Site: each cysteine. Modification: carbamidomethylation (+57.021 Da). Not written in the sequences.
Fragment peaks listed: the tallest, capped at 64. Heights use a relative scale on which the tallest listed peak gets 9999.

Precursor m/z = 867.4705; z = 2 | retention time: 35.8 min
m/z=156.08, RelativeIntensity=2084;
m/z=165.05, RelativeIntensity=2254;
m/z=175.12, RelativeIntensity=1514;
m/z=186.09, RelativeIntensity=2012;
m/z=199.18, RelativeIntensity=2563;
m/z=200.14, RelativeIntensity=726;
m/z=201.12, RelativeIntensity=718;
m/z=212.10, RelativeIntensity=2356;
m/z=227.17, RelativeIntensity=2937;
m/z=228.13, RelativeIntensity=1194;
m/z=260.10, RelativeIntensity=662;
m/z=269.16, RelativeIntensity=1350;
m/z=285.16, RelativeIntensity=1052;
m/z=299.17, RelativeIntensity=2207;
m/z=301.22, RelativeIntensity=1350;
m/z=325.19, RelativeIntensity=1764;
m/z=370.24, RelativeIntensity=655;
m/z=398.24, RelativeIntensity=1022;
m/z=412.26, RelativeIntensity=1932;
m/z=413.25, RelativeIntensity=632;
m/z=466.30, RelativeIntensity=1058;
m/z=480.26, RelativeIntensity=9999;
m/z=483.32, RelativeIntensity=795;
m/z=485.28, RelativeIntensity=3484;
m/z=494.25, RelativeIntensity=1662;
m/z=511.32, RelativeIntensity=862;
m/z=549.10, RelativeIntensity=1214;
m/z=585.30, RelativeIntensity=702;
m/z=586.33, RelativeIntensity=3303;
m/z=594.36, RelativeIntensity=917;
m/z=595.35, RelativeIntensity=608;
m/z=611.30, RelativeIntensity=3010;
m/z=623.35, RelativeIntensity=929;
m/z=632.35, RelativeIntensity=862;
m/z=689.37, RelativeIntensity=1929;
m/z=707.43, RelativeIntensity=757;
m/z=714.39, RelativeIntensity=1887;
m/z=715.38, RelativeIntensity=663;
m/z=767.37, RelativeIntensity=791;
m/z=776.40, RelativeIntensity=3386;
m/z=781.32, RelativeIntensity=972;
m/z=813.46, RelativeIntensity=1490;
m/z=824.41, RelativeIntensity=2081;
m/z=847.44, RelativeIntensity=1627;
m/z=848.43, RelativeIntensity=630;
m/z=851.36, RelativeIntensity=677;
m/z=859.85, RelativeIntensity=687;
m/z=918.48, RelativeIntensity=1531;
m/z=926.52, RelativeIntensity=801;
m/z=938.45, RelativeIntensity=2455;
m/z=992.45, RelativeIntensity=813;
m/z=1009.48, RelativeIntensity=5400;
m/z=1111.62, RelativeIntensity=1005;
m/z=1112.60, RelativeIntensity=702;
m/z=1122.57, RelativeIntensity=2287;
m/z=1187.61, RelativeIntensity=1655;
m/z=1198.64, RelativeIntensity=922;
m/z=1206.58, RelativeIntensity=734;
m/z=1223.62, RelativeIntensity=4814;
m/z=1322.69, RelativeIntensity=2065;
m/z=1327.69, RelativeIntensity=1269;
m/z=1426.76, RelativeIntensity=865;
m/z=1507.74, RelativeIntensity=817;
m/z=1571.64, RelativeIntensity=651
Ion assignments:
mz,ion
480.26,y4
1009.48,y10
1223.62,y12
611.30,y5
227.17,b2
199.18,a2
938.45,y9
212.10,internal-PN
1122.57,y11
299.17,internal-LGQ
156.08,y1
824.41,y8
1322.69,y13
186.09,internal-GQ
412.26,b4
325.19,internal-PNI
269.16,y2
228.13,internal-QV
285.16,internal-GQV
398.24,internal-LGQV
594.36,b6-H2O
511.32,b5
1206.58,y12-NH3
200.14,internal-QV-CO
201.12,internal-VT
595.35,b6-NH3
Possible identities: {"LLGQVTIANGGVMPNIH": "possible", "ILGQVTIANGGVMPNIH": "possible"}

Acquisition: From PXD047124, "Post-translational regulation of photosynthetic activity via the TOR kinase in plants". Material from Nicotiana benthamiana was analysed. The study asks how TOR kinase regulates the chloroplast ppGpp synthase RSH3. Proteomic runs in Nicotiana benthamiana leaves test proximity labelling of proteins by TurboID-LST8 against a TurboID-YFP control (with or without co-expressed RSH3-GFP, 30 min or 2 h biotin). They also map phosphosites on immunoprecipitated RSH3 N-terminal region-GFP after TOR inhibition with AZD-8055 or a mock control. Conditions of this sample: material: leaf; treatment: AZD-8055 (TOR inhibitor); dose: 10 µM. The enzyme used for digestion was trypsin. Fragment spectra were generated by HCD and measured on Q Exactive.